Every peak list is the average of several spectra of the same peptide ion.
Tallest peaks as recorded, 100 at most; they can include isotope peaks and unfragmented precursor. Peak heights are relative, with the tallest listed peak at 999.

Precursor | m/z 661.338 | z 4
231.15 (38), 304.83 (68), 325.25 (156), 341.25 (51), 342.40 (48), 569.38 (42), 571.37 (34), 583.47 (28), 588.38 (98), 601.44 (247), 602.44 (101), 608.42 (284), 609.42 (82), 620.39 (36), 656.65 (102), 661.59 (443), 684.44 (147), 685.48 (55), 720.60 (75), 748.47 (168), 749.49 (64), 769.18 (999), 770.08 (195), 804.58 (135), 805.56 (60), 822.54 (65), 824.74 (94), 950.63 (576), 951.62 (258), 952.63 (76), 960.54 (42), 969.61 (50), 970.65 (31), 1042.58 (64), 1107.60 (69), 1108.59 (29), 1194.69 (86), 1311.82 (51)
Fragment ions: 950.63 y8, 1311.82 y11 +VFD, 656.65 y11(2+), 720.60 y12(2+) +Q, 769.18 y13(2+) +P, 341.25 b3 +KPD, 601.44 b5 +FL, 748.47 b6 +M[Oxidation], 325.25 y3-H2O, 1194.69 y10-H2O, 824.74 y14-H2O(2+), 583.47 b5-H2O, 960.54 b8-NH3, 749.49 b6 M+1, 951.62 y8 M+1
ID: KPDFLM[Oxidation]QTEPQVFDPREPQPVK (confidence 90%)
Chemical formula: C119H184N30O36S
Calculated monoisotopic mass: 2641.3210 Da
Residues the ladder does not order: K1-D3, F4-L5, Q7-E9, V12-D14, P15-K22

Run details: Organism: Zea mays. Fragmentation: HCD. The fragment scans are low resolution (about ±0.5 m/z).